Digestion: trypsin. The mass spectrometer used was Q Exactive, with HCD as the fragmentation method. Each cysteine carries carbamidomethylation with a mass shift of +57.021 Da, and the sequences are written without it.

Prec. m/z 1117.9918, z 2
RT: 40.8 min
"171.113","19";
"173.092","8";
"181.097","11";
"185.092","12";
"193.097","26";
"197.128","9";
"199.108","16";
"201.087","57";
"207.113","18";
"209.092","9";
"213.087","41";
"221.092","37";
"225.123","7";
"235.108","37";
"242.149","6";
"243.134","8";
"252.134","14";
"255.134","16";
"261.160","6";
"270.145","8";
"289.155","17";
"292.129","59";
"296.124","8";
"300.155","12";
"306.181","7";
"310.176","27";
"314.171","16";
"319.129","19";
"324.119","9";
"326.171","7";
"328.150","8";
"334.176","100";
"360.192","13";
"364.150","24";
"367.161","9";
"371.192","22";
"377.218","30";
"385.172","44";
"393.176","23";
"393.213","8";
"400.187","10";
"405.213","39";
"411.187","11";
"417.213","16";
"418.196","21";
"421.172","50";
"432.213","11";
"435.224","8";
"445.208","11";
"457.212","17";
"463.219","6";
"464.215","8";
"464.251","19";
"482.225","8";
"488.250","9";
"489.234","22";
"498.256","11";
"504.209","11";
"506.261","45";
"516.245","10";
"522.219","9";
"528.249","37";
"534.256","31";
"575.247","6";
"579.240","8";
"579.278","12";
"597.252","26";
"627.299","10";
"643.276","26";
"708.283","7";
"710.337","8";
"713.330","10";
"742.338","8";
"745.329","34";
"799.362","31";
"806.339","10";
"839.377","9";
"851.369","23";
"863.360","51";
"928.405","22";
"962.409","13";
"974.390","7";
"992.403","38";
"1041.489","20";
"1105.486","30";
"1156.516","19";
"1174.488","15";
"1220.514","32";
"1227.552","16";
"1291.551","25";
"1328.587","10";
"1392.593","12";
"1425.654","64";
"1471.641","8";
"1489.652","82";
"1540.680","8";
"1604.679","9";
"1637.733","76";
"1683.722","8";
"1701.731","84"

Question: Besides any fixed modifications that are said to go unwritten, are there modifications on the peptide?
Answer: Yes, report oxidation on M18.

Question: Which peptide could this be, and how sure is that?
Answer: LGYAEPDPTADIEGYDAM[+15.9949]YK, almost certain

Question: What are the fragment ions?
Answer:
mz,ion
310.18,y2
457.21,y3
528.25,y4
643.28,y5
806.34,y6
863.36,y7
992.40,y8
1105.49,y9
1220.51,y10
1291.55,y11
1392.59,y12
1489.65,y13
745.33,y13(2+)
1604.68,y14
1701.73,y15
851.37,y15(2+)
171.11,b2
334.18,b3
405.21,b4
534.26,b5
393.21,y3-64
464.25,y4-64
579.28,y5-64
742.34,y6-64
799.36,y7-64
928.41,y8-64
974.39,y8-18
1041.49,y9-64
1156.52,y10-64
1227.55,y11-64
1425.65,y13-64
1471.64,y13-18
713.33,y13-64(2+)
1540.68,y14-64
1637.73,y15-64
1683.72,y15-18
516.25,b5-18
306.18,a3
377.22,a4
506.26,a5
252.13,int. PTA-18
270.15,int. PTA
292.13,int. GYA
300.16,int. ADI
364.15,int. YAE
385.17,int. DPTA
411.19,int. PDPT
421.17,int. GYAE
463.22,int. IEGY
482.23,int. PDPTA
498.26,int. PTADI
597.25,int. PDPTAD
627.30,int. PTADIE

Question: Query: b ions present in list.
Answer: b2, b3, b4 and b5.